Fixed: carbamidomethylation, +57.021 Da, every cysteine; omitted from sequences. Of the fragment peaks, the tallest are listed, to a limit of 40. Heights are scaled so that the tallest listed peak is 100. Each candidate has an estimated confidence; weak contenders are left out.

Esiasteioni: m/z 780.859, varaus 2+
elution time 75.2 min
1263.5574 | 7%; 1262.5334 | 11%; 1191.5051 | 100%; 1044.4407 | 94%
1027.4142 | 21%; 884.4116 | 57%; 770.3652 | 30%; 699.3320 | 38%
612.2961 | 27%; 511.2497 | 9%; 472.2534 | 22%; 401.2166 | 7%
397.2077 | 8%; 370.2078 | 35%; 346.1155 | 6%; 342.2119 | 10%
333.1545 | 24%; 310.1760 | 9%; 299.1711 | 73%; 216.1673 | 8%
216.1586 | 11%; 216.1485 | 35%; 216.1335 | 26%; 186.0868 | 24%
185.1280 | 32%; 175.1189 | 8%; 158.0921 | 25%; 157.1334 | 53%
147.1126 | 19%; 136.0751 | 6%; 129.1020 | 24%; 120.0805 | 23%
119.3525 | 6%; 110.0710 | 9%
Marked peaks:
147.11 y1 +K
310.18 y2 +Y
397.21 y3 +S
511.25 y4 +N
612.30 y5 +T
699.33 y6 +S
770.37 y7 +A
884.41 y8 +N
1044.44 y9 +C
1191.51 y10 +F
1262.53 y11 +A
185.13 b2 +AL
299.17 b3 +N
370.21 b4 +A
129.10 y1-18
1027.41 y9-17
157.13 a2
342.21 a4
158.09 internal-NA-28
186.09 internal-NA
333.15 internal-NAF
346.12 internal-CNA
120.08 imm(F)
136.08 imm(Y)
Top candidate: ALNAFCNASTNSYK
Confidence in the match: very high
Modified residues: only the fixed ones
Monoisotopic mass: 1559.7038 Da
Cleavages seen: 12 of 13
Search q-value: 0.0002
Measured neutral mass: 1559.703 Da
Order taken from the database: A1-L2

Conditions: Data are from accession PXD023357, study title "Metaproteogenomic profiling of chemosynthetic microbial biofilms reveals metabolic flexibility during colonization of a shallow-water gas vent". Sample details: organism: microbial mat metagenome (Epsilon- and Gammaproteobacteria); material: filamentous microbial biofilm; setting: shallow-water marine gas vent, about 3 m depth; extract: total protein, Laemmli buffer and urea, in-gel trypsin digest; method: label-free nanoLC-MS/MS, C18, Q Exactive HF, data-dependent acquisition. The peptides come from proteins digested with trypsin.